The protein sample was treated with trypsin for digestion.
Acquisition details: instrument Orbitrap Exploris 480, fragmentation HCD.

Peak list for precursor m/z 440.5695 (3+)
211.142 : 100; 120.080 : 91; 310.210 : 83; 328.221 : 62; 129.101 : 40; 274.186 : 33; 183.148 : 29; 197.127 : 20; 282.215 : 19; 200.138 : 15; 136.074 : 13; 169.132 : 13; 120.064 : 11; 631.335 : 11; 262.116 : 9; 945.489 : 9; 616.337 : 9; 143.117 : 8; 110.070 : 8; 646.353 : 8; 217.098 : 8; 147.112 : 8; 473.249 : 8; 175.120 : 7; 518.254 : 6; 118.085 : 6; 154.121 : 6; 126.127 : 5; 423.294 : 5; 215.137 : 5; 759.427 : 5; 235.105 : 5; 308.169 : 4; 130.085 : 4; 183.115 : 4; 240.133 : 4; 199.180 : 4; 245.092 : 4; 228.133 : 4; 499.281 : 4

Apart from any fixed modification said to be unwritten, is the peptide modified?
None to report.

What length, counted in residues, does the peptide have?
A total of 11 residues.

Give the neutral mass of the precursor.
1318.687 Da. Working: subtract the proton mass 1.00728 from the m/z, then multiply by 3.

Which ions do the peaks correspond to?
mz,ion
175.120,y_1
274.186,y_2
518.254,y_4
631.335,y_5
759.427,y_6
945.489,y_8
473.249,y_8^2+
262.116,b_2
245.092,b_2-NH3
120.080,imm F

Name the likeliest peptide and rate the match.
- FNIGEKLEDVR | 0.99

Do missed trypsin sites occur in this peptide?
1 in total, after K6.

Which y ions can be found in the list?
y1, y2, y4, y5, y6 and y8.

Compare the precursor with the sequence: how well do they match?
Expected m/z 440.5700; deviation -1.1 ppm.